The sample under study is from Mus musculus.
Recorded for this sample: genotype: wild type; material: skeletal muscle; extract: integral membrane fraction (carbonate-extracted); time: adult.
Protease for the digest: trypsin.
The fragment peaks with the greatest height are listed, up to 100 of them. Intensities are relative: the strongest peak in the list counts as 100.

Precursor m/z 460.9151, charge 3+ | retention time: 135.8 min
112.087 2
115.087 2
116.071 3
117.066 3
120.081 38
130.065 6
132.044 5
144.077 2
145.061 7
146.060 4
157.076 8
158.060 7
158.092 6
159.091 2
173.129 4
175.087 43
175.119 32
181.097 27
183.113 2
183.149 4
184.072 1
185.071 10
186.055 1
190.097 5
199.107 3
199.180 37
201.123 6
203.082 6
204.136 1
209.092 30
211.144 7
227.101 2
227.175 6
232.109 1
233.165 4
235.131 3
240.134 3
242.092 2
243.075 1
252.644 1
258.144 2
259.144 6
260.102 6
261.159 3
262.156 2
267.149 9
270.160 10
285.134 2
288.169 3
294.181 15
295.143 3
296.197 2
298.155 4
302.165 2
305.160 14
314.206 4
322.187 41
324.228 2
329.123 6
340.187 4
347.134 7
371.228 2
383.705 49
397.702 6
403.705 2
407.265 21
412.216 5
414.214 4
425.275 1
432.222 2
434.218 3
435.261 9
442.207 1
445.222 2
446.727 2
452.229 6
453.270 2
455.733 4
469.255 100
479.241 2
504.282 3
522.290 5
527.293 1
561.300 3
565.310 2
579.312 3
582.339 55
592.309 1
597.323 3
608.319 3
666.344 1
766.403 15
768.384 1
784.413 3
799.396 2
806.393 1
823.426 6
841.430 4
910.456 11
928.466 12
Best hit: EPLISGW(ox)LFFR
How sure: high
Competing matches: none in contention
Molecular formula: C68H97N15O16
Theoretical neutral mass: 1379.7238 Da
Precursor mass error: -0.2 ppm
Bonds covered: 9 of 10
Neutral mass: 1379.723 Da
Peaks accounted for:
ion	m/z
y1	175.119
y2	322.187
y3	469.255
y3(2+)	235.131
y4	582.339
y5	784.413
y6	841.430
y7	928.466
b2	227.101
b3	340.187
b4	453.270
b6	597.323
b7	799.396
y1-NH3	158.092
y2-NH3	305.160
y3-NH3	452.229
y4-NH3	565.310
y7-H2O	910.456
y7-H2O(2+)	455.733
b2-H2O	209.092
b4-H2O	435.261
b5-H2O	522.290
b6-H2O	579.312
a2	199.107
a4	425.275
internal SG-CO	117.066
internal SG	145.061
internal IS-CO	173.129
internal IS-H2O	183.113
internal PL-CO	183.149
internal LI-CO	199.180
internal IS	201.123
internal PL	211.144
internal LI	227.175
internal GW(ox)-CO	232.109
internal LF-CO	233.165
internal ISG-H2O	240.134
internal ISG	258.144
internal GW(ox)	260.102
internal LF	261.159
internal FF-CO	267.149
internal FF	295.143
internal LIS-H2O	296.197
internal LIS	314.206
internal PLI	324.228
internal SGW(ox)-H2O	329.123
internal SGW(ox)	347.134
internal LISG	371.228
immonium R-NH3	112.087
immonium F	120.081
immonium W	159.091